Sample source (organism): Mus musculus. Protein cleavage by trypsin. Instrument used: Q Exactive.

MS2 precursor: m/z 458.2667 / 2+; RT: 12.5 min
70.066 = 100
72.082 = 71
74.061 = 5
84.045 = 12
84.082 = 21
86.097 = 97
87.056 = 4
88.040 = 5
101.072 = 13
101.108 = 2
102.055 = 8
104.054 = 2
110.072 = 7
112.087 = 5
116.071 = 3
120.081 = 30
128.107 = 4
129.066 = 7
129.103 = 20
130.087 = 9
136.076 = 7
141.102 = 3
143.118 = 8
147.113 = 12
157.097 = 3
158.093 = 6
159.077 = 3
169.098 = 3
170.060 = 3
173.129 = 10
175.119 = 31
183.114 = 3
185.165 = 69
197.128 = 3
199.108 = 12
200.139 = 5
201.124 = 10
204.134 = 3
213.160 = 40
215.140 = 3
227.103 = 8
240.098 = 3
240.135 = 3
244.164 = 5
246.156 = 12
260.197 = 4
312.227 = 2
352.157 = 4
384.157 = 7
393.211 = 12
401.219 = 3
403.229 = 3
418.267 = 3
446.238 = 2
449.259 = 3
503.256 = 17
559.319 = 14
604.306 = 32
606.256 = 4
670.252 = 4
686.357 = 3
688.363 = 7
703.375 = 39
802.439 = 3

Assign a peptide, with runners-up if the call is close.
LVVTGAEAR
ID confidence: 0.99

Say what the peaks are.
72.082 immonium V; 74.061 immonium T; 84.045 immonium E-H2O; 86.097 immonium L/I; 101.072 int GA-CO; 102.055 immonium E; 112.087 immonium R-NH3; 129.066 int GA; 158.093 y1-NH3; 159.077 int TG; 173.129 int VT-CO; 175.119 y1; 183.114 int VT-H2O; 185.165 a2; 201.124 int VT; 213.160 b2; 246.156 y2; 312.227 b3; 393.211 y8-NH3²⁺; 446.238 y4; 449.259 p-H2O²⁺; 503.256 y5; 604.306 y6; 686.357 y7-NH3; 703.375 y7; 802.439 y8

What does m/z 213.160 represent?
The ion observed at m/z 213.160 is b2. It represents the first 2 residues (LV), charge 1+.

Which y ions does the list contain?
y1, y2, y4, y5, y6, y7 and y8.

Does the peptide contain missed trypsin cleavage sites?
Count: 0.

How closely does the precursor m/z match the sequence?
Theoretical m/z = 458.2665, thus error = +0.3 ppm.